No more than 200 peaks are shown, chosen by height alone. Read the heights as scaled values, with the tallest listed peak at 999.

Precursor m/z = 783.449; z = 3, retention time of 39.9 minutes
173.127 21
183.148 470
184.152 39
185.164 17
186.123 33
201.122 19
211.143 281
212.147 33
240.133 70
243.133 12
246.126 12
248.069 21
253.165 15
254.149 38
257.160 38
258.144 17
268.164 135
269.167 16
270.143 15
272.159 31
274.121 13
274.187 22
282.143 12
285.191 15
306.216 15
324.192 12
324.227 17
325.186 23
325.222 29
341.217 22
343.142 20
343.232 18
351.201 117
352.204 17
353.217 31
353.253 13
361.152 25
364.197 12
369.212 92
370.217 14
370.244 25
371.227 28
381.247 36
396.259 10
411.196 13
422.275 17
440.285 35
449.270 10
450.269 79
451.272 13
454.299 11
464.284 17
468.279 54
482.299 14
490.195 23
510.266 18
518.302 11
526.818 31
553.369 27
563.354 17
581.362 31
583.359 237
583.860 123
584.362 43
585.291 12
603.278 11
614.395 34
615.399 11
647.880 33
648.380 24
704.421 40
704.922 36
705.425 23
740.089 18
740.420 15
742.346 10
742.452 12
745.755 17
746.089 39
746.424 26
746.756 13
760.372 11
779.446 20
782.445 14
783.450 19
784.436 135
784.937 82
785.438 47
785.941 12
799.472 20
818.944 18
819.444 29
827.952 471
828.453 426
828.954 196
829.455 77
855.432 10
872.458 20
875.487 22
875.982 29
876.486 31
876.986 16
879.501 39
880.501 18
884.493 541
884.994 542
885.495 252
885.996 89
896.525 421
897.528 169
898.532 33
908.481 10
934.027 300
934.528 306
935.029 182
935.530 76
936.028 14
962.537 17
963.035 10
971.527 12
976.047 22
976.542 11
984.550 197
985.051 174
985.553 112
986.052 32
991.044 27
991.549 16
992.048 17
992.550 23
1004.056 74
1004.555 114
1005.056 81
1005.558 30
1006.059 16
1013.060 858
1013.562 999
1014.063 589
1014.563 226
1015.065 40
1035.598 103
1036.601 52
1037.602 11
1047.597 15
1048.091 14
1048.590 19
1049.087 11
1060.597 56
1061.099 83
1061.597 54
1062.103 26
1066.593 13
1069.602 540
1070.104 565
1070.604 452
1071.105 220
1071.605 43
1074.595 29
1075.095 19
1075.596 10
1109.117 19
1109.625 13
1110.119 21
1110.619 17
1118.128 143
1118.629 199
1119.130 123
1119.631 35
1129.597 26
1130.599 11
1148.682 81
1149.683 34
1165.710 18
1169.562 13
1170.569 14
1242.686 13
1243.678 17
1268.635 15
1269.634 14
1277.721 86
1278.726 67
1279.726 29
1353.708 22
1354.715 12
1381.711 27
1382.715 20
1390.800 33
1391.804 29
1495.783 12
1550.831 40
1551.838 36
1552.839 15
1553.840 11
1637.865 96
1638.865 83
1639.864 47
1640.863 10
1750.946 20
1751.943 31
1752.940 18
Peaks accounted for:
| m/z | ion |
|---|---|
| 274.187 | y2 +AR[+28.0313] |
| 614.395 | y6 |
| 742.452 | y7 +Q |
| 799.472 | y8 +G |
| 896.525 | y9 +P |
| 526.818 | y10(2+) +R |
| 1165.710 | y11 +L |
| 583.359 | y11(2+) |
| 647.880 | y12(2+) +E |
| 704.421 | y13(2+) +I |
| 827.952 | y15(2+) +SC[+57.0215] |
| 884.493 | y16(2+) +I |
| 934.027 | y17(2+) +V |
| 984.550 | y18(2+) +T |
| 1013.060 | y19(2+) +G |
| 1069.602 | y20(2+) +L |
| 1118.128 | y21(2+) +P |
| 745.755 | y21(3+) |
| 211.143 | b2 +IP |
| 324.227 | b3 +L |
| 381.247 | b4 +G |
| 482.299 | b5 +T |
| 581.362 | b6 +V |
| 186.123 | y1-17 |
| 257.160 | y2-17 |
| 370.244 | y3-17 |
| 879.501 | y9-17 |
| 1035.598 | y10-17 |
| 518.302 | y10-17(2+) |
| 1148.682 | y11-17 |
| 1277.721 | y12-17 |
| 1390.800 | y13-17 |
| 1550.831 | y14-17 |
| 1637.865 | y15-17 |
| 818.944 | y15-18(2+) |
| 819.444 | y15-17(2+) |
| 1750.946 | y16-17 |
| 875.487 | y16-18(2+) |
| 875.982 | y16-17(2+) |
| 1004.056 | y19-18(2+) |
| 1004.555 | y19-17(2+) |
| 1060.597 | y20-18(2+) |
| 1061.099 | y20-17(2+) |
| 1109.117 | y21-18(2+) |
| 306.216 | b3-18 |
| 464.284 | b5-18 |
| 563.354 | b6-18 |
| 183.148 | a2 |
| 353.253 | a4 |
| 454.299 | a5 |
| 553.369 | a6 |
| 783.450 | p(3+) |
| 173.127 | internal TV-28 |
| 201.122 | internal TV |
| 240.133 | internal GTV-18 |
| 243.133 | internal IE |
| 246.126 | internal C[+57.0215]I-28 |
| 248.069 | internal SC[+57.0215] |
| 254.149 | internal LGT-18 |
| 258.144 | internal GTV |
| 268.164 | internal PLG |
| 272.159 | internal LGT |
| 274.121 | internal C[+57.0215]I |
| 341.217 | internal GAVI |
| 343.142 | internal ISC[+57.0215]-18 |
| 361.152 | internal ISC[+57.0215] |
| 369.212 | internal PLGT |
| 371.227 | internal LGTV |
| 411.196 | internal PGQGA |
| 468.279 | internal PLGTV |
| 490.195 | internal SC[+57.0215]IE |
| 510.266 | internal PGQGAV |
| 184.152 | a2 iso1 |
| 212.147 | b2 iso1 |
| 269.167 | internal PLG iso1 |
| 370.217 | internal PLGT iso1 |
| 583.860 | y11(2+) iso1 |
| 584.362 | y11(2+) iso2 |
| 615.399 | y6 iso1 |
| 648.380 | y12(2+) iso1 |
| 704.922 | y13(2+) iso1 |
| 705.425 | y13(2+) iso2 |
| 746.089 | y21(3+) iso1 |
| 746.424 | y21(3+) iso2 |
| 746.756 | y21(3+) iso3 |
| 828.453 | y15(2+) iso1 |
| 828.954 | y15(2+) iso2 |
| 829.455 | y15(2+) iso3 |
| 876.486 | y16-17(2+) iso1 |
| 876.986 | y16-17(2+) iso2 |
| 880.501 | y9-17 iso1 |
| 884.994 | y16(2+) iso1 |
| 885.495 | y16(2+) iso2 |
| 885.996 | y16(2+) iso3 |
| 897.528 | y9 iso1 |
| 898.532 | y9 iso2 |
| 934.528 | y17(2+) iso1 |
| 935.029 | y17(2+) iso2 |
| 935.530 | y17(2+) iso3 |
| 985.051 | y18(2+) iso1 |
| 985.553 | y18(2+) iso2 |
| 986.052 | y18(2+) iso3 |
| 1005.056 | y19-17(2+) iso1 |
| 1005.558 | y19-17(2+) iso2 |
| 1006.059 | y19-17(2+) iso3 |
| 1013.562 | y19(2+) iso1 |
| 1014.063 | y19(2+) iso2 |
| 1014.563 | y19(2+) iso3 |
| 1036.601 | y10-17 iso1 |
| 1037.602 | y10-17 iso2 |
| 1061.597 | y20-17(2+) iso1 |
| 1062.103 | y20-17(2+) iso2 |
| 1070.104 | y20(2+) iso1 |
| 1070.604 | y20(2+) iso2 |
| 1071.105 | y20(2+) iso3 |
| 1109.625 | y21-18(2+) iso1 |
| 1110.119 | y21-18(2+) iso2 |
| 1110.619 | y21-18(2+) iso3 |
| 1118.629 | y21(2+) iso1 |
| 1119.130 | y21(2+) iso2 |
| 1119.631 | y21(2+) iso3 |
| 1149.683 | y11-17 iso1 |
| 1278.726 | y12-17 iso1 |
| 1279.726 | y12-17 iso2 |
| 1391.804 | y13-17 iso1 |
| 1551.838 | y14-17 iso1 |
| 1552.839 | y14-17 iso2 |
| 1553.840 | y14-17 iso3 |
| 1638.865 | y15-17 iso1 |
| 1639.864 | y15-17 iso2 |
| 1640.863 | y15-17 iso3 |
| 1751.943 | y16-17 iso1 |
| 1752.940 | y16-17 iso2 |
Top hit: IPLGTVISC[+57.0215]IELRPGQGAVIAR[+28.0313]
Reliability: 90%
Mods: carbamidomethylation on C9 and dimethylation on R22
Calculated monoisotopic mass: 2347.3410 Da
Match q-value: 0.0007
From protein: Large ribosomal subunit protein uL2 (rplB, A5FMZ7)
Location: 135-156
Species: Flavobacterium johnsoniae

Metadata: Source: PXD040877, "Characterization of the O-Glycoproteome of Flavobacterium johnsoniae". The material is from Flavobacterium johnsoniae UW101. Sample details: strain: UW101; material: soluble fraction; extract: SDS-PAGE gel bands, trypsin digest. For digestion, trypsin was used. Run on Orbitrap Fusion Lumos.